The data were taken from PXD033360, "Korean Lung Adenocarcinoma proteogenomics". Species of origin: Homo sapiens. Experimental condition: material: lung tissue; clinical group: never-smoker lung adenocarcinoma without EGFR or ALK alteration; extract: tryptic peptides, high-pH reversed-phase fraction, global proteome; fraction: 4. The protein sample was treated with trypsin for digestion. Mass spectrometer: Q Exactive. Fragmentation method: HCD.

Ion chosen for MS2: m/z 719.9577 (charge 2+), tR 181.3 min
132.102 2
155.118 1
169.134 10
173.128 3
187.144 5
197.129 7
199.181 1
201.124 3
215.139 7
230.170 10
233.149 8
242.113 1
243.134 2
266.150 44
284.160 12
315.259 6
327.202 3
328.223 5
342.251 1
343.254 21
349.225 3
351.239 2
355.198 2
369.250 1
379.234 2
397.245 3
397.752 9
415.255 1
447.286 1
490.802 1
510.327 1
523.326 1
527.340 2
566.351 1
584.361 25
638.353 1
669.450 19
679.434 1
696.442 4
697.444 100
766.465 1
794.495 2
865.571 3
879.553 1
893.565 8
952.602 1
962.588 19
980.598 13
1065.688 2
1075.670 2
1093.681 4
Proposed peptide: (+229.16)-LPSGLPVSLLTL - confident, 99%
Chemical formula: C65[13C]4H120N13[15N]O18
Monoisotopic mass: 1437.9010 Da
Error: -0.1 ppm
Explained intensity: 90%
Source protein: Lumican (LUM, P51884)
Residues: 199-210
Precursor neutral mass: 1437.901 Da
Termini: one end was not made by the enzyme
Order not shown by the fragments: P2-S3
Peaks accounted for: {"132.102": "y1", "169.134": "PV-CO internal", "173.128": "SL-CO internal", "197.129": "PV internal", "201.124": "SL internal", "215.139": "y2-H2O", "230.170": "intact tag", "233.149": "y2", "242.113": "PSG internal", "266.150": "PVS-H2O internal", "284.160": "PVS internal", "315.259": "a1", "328.223": "y3-H2O", "343.254": "b1", "355.198": "PSGL internal", "397.245": "LPVS internal", "415.255": "SLLT internal", "510.327": "PVSLL internal", "527.340": "b3", "566.351": "b4-H2O", "584.361": "b4", "669.450": "a5", "679.434": "b5-H2O", "697.444": "b5", "794.495": "b6", "865.571": "a7", "893.565": "b7", "952.602": "a8", "962.588": "b8-H2O", "980.598": "b8", "1065.688": "a9", "1075.670": "b9-H2O", "1093.681": "b9"}